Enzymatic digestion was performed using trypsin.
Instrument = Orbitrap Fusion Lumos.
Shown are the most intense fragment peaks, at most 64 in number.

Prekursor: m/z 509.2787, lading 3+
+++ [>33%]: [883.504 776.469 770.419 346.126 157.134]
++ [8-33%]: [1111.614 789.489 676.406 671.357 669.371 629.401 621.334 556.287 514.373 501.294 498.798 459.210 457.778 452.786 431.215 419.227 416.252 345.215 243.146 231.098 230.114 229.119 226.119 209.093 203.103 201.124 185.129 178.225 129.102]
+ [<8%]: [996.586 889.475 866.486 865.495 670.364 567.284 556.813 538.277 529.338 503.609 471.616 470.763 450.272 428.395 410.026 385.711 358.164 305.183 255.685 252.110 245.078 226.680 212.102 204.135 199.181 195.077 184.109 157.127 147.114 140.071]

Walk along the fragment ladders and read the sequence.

Precursor m/z = 509.2787, charge = 3+, neutral mass = 1524.814 Da.

We read the y series from the C-terminus, starting from water plus a proton (19.018):
y1 147.114: +128.096 = K
y2 204.135: +57.021 = G
y3 305.183: +101.048 = T
y4 419.227: +114.044 = N
y5 556.287: +137.060 = H
y6 669.371: +113.084 = L/I
y7 770.419: +101.048 = T
y8 883.504: +113.085 = L/I
y9 996.586: +113.082 = L/I
y10 1111.614: +115.028 = D
Interval from the last y ion to the full peptide (MH+): 414.21 = an unassigned stretch

Result: (414.21 Da)DLLTLHNTGK, incomplete where a mass is shown. I and L are not distinguished.

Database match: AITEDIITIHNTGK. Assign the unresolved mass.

- AITE: calculated 414.211, observed 414.21
Total: 1524.815 Da calculated, 1524.814 Da from the precursor.

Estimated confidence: 99%
Marked peaks: y1 (147.114); y2 (204.135); y3 (305.183); y4 (419.227); y5 (556.287); y6 (669.371); y7 (770.419); y7++ (385.711); y8 (883.504); y9 (996.586); y9++ (498.798); y10 (1111.614); y12++ (671.357); b2 (185.129); y1-H2O (129.102); y5-H2O (538.277); y8-H2O (865.495); a2 (157.134); prec-NH3+++ (503.609); TED internal (346.126); EDI internal (358.164); ITED internal (459.210)